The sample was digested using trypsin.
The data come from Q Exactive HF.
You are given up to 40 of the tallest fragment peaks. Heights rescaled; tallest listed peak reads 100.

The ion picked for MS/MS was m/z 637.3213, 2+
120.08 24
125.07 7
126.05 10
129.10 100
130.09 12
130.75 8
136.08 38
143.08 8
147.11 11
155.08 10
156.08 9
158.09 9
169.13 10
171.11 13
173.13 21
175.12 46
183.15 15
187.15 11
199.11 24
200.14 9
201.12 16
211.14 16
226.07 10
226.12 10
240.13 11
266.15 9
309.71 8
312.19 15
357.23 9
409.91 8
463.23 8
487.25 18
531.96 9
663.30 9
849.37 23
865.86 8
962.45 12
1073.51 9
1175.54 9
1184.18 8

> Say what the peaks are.
158.09 y_1-17; 171.11 a_2; 175.12 y_1; 199.11 b_2; 312.19 b_3; 463.23 y_4; 663.30 y_6; 849.37 y_8; 962.45 y_9

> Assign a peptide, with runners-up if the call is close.
TPLLADAESSNR (99%)

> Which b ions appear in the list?
b2 and b3.

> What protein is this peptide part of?
Transmembrane protein 184 homolog C30D11.06c (IFM46972_04707, A0A8H3NPZ6, Aspergillus udagawae), residues 382 to 393; number of other genes with the same peptide: 5.

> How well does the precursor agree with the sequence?
The m/z calculates to 637.3228, so the error is -2.3 ppm.

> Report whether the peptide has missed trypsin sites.
None.